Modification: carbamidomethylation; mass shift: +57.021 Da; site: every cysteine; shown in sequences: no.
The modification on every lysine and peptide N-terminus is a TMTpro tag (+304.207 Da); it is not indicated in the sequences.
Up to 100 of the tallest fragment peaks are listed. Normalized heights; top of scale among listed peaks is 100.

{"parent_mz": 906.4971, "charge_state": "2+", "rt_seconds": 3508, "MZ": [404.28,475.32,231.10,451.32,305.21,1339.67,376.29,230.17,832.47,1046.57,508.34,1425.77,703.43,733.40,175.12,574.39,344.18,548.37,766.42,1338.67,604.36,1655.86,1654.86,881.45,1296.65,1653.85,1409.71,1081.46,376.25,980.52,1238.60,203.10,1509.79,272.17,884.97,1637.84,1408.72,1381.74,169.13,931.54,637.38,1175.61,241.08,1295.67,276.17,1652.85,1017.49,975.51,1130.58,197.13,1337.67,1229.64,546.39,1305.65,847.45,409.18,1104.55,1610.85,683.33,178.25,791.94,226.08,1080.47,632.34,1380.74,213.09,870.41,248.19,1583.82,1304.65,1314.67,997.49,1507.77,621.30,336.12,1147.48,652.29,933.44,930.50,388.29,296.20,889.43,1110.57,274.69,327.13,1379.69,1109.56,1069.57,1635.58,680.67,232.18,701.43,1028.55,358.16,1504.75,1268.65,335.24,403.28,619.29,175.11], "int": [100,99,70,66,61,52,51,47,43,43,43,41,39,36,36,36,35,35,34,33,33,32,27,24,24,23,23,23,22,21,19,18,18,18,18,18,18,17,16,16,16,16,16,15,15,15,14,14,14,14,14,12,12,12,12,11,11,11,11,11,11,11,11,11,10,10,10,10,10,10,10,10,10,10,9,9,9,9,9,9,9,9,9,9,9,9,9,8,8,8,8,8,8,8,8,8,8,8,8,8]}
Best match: VAVEEVDEEGK
Confidence: 99%
PTMs: only the fixed ones
Formula: C66[13C]14H132N14[15N]4O28
Theoretical neutral mass: 1810.9810 Da
Error: -0.7 ppm
Cleavages seen: 10 of 10
Protein: Prelamin-A/C (LMNA, P02545)
Position in protein: 440-450
Neutral mass: 1810.980 Da
Assignments:
b1 404.28
b2 475.32
y1 451.32
tag ion 305.21
a1 376.29
b5 832.47
b7 1046.57
y2 508.34
b4 703.43
b3 574.39
y4 766.42
y5 881.45
y6 980.52
y8 1238.60
b6 931.54
y3 637.38
b8 1175.61
y9 1337.67
a3 546.39
b9 M+1 1305.65
b9 1304.65
y7 M+1 1110.57
y7 1109.56
b7-H2O 1028.55
VEE internal 358.16

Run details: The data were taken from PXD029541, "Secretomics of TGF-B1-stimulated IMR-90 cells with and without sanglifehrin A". Origin (species): Homo sapiens. Sample conditions: strain: IMR-90; material: lung fibroblast culture supernatant (secretome); method: TMT multiplexed, Orbitrap Fusion Lumos; extract: tryptic peptides. Digest: trypsin.